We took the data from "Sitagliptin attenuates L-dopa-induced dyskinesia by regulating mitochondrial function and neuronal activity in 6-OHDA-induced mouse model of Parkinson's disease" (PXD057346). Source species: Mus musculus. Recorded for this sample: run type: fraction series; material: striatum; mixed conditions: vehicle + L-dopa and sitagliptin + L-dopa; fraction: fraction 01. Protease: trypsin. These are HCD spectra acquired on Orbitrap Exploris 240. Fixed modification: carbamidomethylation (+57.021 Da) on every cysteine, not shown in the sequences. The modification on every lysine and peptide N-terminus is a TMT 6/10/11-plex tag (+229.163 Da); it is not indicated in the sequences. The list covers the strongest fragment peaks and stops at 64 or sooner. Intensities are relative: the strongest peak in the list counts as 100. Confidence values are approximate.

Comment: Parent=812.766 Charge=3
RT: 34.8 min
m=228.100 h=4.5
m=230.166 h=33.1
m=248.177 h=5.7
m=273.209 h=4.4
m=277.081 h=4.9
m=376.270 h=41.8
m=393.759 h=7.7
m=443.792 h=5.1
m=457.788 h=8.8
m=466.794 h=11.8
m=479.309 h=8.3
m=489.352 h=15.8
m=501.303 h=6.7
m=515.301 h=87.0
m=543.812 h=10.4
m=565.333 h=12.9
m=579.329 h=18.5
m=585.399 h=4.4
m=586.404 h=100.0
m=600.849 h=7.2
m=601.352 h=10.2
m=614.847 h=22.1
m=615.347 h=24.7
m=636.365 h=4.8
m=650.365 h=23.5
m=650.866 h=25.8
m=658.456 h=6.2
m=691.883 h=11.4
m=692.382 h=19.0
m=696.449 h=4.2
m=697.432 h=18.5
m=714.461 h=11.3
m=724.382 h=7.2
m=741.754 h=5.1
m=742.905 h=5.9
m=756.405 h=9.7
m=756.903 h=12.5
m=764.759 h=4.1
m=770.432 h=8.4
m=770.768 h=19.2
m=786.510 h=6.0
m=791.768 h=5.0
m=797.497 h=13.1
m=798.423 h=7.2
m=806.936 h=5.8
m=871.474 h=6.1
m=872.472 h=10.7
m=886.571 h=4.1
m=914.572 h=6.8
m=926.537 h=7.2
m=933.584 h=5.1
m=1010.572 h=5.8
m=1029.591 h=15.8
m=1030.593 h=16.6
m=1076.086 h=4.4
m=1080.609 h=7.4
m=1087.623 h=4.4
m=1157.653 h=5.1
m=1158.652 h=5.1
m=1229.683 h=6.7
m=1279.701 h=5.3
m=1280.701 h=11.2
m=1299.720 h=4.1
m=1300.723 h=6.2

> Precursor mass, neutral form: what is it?
The calculation (m/z − 1.00728) × 3 returns 2435.276 Da.

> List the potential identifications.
{"AKQQDGAAAM[+15.9949]EM[+15.9949]QPLK": "99%"}

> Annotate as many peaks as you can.
376.270 [y1] | 489.352 [y2] | 586.404 [y3] | 714.461 [y4] | 658.456 [b2] | 786.510 [b3] | 393.759 [b3(2+)] | 914.572 [b4] | 457.788 [b4(2+)] | 1029.591 [b5] | 515.301 [b5(2+)] | 543.812 [b6(2+)] | 1157.653 [b7] | 579.329 [b7(2+)] | 614.847 [b8(2+)] | 1299.720 [b9] | 650.365 [b9(2+)] | 696.449 [y4-H2O] | 697.432 [y4-NH3] | 797.497 [y5-CH4SO] | 926.537 [y6-CH4SO] | 273.209 [a1] | 886.571 [a4] | 277.081 [int(M[+15.9949]E)] | 230.166 [cleaved tag] | 615.347 [b8(2+)+i] | 650.866 [b9(2+)+i] | 1030.593 [b5+i] | 1158.652 [b7+i] | 1300.723 [b9+i]

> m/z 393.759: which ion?
Peak at m/z 393.759, assigned b3(2+): the first 3 residues (AKQ), charge 2+.

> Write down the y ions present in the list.
y1, y2, y3 and y4.

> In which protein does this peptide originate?
Plasma membrane calcium-transporting ATPase 2 (Atp2b2, Q9R0K7), residues 303 to 318.

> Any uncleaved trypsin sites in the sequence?
Yes, 1: after K2.